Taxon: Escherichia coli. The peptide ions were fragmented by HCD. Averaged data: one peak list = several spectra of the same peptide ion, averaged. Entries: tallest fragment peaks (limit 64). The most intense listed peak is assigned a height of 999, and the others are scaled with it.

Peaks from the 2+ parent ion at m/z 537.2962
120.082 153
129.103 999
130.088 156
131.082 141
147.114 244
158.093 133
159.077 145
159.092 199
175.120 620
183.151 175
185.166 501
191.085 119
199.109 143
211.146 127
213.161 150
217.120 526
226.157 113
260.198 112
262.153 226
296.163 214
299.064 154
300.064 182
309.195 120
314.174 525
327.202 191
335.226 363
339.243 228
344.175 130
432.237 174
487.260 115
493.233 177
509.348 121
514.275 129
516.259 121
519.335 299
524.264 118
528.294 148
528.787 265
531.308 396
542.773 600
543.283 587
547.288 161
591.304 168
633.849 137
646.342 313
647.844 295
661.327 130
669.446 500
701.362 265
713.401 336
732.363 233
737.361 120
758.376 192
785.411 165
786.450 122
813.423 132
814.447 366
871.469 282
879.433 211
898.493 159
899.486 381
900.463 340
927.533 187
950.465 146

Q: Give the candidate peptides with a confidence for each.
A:
1. SALRDVAWR, probability 0.99

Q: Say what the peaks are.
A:
- 175.120: y1
- 543.283: b5
- 531.308: y4
- 899.486: b8
- 713.401: b7
- 646.342: y5
- 528.787: prec-NH3 2+
- 159.092: immonium W
- 432.237: y3
- 785.411: y6-NH3
- 898.493: y7-NH3
- 528.294: prec-H2O 2+
- 159.077: b2
- 131.082: a2
- 158.093: y1-NH3
- 344.175: y2-NH3
- 514.275: y4-NH3

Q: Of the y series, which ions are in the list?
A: y1, y3, y4 and y5.

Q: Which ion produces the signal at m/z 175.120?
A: m/z 175.120 represents y1, namely the last residue (R), charge 1+.